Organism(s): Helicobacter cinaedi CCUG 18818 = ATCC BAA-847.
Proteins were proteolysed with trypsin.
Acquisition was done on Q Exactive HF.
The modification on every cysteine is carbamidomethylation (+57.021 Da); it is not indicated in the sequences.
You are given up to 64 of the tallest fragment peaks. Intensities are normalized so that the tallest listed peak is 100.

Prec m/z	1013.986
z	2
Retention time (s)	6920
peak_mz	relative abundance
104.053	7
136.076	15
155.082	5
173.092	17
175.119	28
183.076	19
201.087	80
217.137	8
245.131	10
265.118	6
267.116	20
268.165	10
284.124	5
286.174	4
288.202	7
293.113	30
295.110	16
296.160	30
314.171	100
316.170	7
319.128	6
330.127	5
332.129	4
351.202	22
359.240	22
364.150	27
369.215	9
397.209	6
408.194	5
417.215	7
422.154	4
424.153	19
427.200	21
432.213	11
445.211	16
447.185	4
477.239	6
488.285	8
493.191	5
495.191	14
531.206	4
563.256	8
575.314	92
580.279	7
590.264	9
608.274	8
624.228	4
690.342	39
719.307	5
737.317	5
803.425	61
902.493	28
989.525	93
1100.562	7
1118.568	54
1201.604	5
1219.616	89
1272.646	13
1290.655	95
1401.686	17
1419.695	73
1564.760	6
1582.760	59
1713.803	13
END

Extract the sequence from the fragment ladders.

The 2+ precursor at m/z 1013.986 corresponds to a neutral mass of 2025.957 Da.

y ladder, read from the C-terminal end, beginning with water plus a proton (19.018):
y1 175.119: +156.101 = R
y2 288.202: +113.083 = L/I
y3 359.240: +71.038 = A
y4 488.285: +129.045 = E
y5 575.314: +87.029 = S
y6 690.342: +115.028 = D
y7 803.425: +113.083 = L/I
y8 902.493: +99.068 = V
y9 989.525: +87.032 = S
y10 1118.568: +129.043 = E
y11 1219.616: +101.048 = T
y12 1290.655: +71.039 = A
y13 1419.695: +129.040 = E
y14 1582.760: +163.065 = Y
y15 1713.803: +131.043 = M
Subtracting the last y ion from MH+: 313.16 = a gap, not read here

b ladder, read from the N-terminal end, beginning with a proton (1.007):
b2 201.087: +200.080 = a gap that may be A + E (this step gives no order)
b3 314.171: +113.084 = L/I
b4 445.211: +131.040 = M
b5 608.274: +163.063 = Y
b6 737.317: +129.043 = E

Sequence with mass gaps: [gap 200.080]LMYEATESVLDSEALR. Each L may be isoleucine.

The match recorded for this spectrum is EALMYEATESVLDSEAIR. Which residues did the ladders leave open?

The gap of 200.080 is EA, calculated 200.080.
The whole peptide comes to 2025.956 Da, against 2025.957 measured.

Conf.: secure
Assignments:
  175.119 y1 +R
  288.202 y2 +I
  359.240 y3 +A
  488.285 y4 +E
  575.314 y5 +S
  690.342 y6 +D
  803.425 y7 +L
  902.493 y8 +V
  989.525 y9 +S
  1118.568 y10 +E
  1219.616 y11 +T
  1290.655 y12 +A
  1419.695 y13 +E
  1582.760 y14 +Y
  1713.803 y15 +M
  201.087 b2 +EA
  314.171 b3 +L
  445.211 b4 +M
  608.274 b5 +Y
  737.317 b6 +E
  1100.562 y10-H2O
  1201.604 y11-H2O
  1272.646 y12-H2O
  1401.686 y13-H2O
  1564.760 y14-H2O
  183.076 b2-H2O
  296.160 b3-H2O
  427.200 b4-H2O
  590.264 b5-H2O
  719.307 b6-H2O
  173.092 a2
  286.174 a3
  417.215 a4
  580.279 a5
  217.137 LM-CO internal
  245.131 LM internal
  265.118 YE-CO internal
  267.116 MY-CO internal
  293.113 YE internal
  295.110 MY internal
  316.170 ALM internal
  364.150 YEA internal
  408.194 LMY internal
  424.153 MYE internal
  495.191 MYEA internal
  104.053 imm(M)
  136.076 imm(Y)